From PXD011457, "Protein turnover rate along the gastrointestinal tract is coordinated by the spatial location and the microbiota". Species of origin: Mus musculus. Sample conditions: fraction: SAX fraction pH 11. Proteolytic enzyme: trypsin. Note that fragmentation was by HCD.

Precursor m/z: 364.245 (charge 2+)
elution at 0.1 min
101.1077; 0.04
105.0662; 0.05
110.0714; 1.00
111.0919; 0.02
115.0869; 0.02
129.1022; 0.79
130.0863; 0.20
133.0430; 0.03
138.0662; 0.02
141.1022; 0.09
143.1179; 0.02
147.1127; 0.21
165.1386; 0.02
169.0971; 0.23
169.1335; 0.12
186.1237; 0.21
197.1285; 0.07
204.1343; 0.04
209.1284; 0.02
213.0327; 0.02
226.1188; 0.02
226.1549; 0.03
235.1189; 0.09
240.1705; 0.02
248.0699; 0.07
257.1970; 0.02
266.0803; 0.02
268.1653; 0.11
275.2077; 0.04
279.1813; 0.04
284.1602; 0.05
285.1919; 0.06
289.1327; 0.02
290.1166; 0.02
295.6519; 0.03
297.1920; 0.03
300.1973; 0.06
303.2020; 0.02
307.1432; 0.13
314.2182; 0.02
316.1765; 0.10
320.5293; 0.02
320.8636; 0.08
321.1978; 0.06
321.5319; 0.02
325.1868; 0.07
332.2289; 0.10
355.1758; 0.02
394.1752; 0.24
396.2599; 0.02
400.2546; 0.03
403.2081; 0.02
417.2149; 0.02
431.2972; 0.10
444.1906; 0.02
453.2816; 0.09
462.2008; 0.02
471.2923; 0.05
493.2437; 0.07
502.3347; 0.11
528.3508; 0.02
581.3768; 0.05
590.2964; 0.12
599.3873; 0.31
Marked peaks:
| m/z | ion |
|---|---|
| 101.1077 | a1 |
| 129.1022 | y1-H2O |
| 130.0863 | y1-NH3 |
| 147.1127 | y1 |
| 209.1284 | b2-NH3 |
| 226.1549 | b2 |
| 257.1970 | y2-H2O |
| 268.1653 | int. PAV |
| 275.2077 | y2 |
| 279.1813 | b3-H2O |
| 285.1919 | int. VGK |
| 297.1920 | b3 |
| 300.1973 | y6²⁺ |
| 314.2182 | y3-H2O |
| 325.1868 | int. PAVG |
| 332.2289 | y3 |
| 396.2599 | b4 |
| 431.2972 | y4 |
| 453.2816 | b5 |
| 502.3347 | y5 |
| 581.3768 | b6 |
| 599.3873 | y6 |
Peptide candidates:
1) KPAVGKK - 0.99
Molecular formula: C33H62N10O8 | Bonds covered: 6 of 6 | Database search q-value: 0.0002 | Protein: Large ribosomal subunit protein uL4 (Rpl4, Q9D8E6) | Protein positions: 378-384 | Taxon: Mus musculus | Neutral mass: 726.475 Da | Order not fixed by the main ion series: none